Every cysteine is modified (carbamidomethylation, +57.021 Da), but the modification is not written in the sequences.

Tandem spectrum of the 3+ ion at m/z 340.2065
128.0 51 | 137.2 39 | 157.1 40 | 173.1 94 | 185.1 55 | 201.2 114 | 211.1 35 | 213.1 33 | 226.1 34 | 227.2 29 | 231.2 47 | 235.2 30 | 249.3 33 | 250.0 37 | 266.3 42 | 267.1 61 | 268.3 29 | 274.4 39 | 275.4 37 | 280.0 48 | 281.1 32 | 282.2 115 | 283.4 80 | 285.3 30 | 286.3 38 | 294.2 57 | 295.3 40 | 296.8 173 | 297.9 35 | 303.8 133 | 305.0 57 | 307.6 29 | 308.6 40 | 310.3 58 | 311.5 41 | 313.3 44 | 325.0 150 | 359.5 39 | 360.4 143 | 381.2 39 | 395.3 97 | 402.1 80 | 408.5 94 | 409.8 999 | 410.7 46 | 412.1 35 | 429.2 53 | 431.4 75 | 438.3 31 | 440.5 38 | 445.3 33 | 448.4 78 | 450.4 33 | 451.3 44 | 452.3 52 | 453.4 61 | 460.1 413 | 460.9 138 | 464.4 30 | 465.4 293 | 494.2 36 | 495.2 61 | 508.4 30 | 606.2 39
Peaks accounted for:
y1: 185.1
y2: 313.3
y5^2+: 303.8
y6^2+: 360.4
y7^2+: 409.8
y8^2+: 460.1
b2: 201.2
b3-H2O: 282.2
a2: 173.1
y3-NH3 or b4-H2O: 395.3
Best match: VTVLGHVQR[+10.0083]
Confidence: 99%
Modifications: a heavy SILAC label on R9; Elemental formula: C38[13C]6H77N11[15N]4O12; Theoretical neutral mass: 1017.5959 Da; Mass error: +1.8 ppm; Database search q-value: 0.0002; Measured neutral mass: 1017.598 Da

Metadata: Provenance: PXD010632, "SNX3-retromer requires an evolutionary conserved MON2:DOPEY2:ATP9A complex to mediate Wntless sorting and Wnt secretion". The sample originates from Homo sapiens. Recorded for this sample: strain: RPE-1; material: cell lysate; extract: GFP nanotrap immunoprecipitation; silac channels: GFP (light), GFP-SNX3 (medium), GFP-SNX12 (heavy). Proteins were cut into peptides with trypsin. Instrument and fragmentation method: LTQ Orbitrap Velos, CID. Fragment tolerance: 0.5 m/z.